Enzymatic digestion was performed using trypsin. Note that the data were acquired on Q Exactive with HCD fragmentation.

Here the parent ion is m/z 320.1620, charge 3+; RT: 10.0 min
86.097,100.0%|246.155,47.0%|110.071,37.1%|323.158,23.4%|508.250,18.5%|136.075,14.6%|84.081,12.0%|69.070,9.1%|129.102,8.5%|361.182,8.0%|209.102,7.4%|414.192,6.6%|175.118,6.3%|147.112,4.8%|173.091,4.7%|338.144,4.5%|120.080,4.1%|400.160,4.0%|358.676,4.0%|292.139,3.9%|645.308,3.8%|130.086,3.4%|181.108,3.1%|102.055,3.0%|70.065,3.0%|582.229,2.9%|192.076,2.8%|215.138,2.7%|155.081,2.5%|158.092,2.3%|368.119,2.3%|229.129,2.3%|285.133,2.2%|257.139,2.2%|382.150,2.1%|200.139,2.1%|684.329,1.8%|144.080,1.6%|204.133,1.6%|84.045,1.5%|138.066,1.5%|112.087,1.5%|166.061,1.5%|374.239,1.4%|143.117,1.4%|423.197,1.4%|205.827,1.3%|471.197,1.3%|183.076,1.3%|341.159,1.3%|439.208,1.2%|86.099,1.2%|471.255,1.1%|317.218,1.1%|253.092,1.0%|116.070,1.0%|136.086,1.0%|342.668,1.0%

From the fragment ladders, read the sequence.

Precursor record: m/z 320.1620 | charge 3+ | neutral mass 957.464 Da.

For the y series, read from the C-terminus and start from water plus a proton (19.018):
y1 175.118: +156.100 = R
y2 246.155: +71.037 = A
y3 361.182: +115.027 = D
y4 508.250: +147.068 = F
y5 645.308: +137.058 = H
From the last y ion to the intact peptide (MH+): 313.16 = residues not identified by this step

These singly charged ions give only part of the sequence: <gap 313.16>HFDAR.

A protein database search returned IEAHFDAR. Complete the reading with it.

IEA accounts for the 313.16 gap (calc. 313.164).
The peptide's calculated mass is 957.467 Da.

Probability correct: 99%
Peak labels:
86.097  imm(L/I)
246.155  y2
110.071  imm(H)
323.158  y5 2+
508.250  y4
361.182  y3
209.102  int AH
414.192  y7-H2O 2+
175.118  y1
338.144  int EAH
120.080  imm(F)
400.160  int HFD
358.676  y6 2+
645.308  y5
181.108  int AH-CO
102.055  imm(E)
215.138  a2
158.092  y1-NH3
229.129  y2-NH3
285.133  int HF
257.139  int HF-CO
84.045  imm(E-H2O)
112.087  imm(R-NH3)
423.197  y7 2+
471.197  int AHFD